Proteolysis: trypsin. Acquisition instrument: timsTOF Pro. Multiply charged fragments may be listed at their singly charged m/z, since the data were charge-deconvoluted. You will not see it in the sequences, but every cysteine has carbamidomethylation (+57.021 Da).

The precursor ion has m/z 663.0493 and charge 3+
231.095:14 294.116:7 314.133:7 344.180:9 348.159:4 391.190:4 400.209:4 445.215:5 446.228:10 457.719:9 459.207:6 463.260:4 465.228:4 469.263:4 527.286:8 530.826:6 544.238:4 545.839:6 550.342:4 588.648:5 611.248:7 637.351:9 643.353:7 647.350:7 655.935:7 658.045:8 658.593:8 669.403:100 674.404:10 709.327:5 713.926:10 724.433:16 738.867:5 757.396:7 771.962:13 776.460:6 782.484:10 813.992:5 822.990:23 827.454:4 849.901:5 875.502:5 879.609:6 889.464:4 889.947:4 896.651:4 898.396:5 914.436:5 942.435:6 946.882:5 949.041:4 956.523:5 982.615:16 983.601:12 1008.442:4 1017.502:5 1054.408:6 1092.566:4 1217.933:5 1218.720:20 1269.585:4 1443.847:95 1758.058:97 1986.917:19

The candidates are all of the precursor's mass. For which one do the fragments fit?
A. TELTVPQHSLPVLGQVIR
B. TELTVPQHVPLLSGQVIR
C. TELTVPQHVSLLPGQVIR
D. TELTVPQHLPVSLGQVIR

The answer is TELTVPQHVSLLPGQVIR, option C.

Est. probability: 99%
Ion assignments: 231.095 -> b2 | 344.180 -> b3 | 669.403 -> y6 | 713.926 -> y13-NH3(2+) | 771.962 -> y14(2+) | 782.484 -> y7 | 982.615 -> y9 | 1092.566 -> b10 | 1218.720 -> y11 | 1443.847 -> y13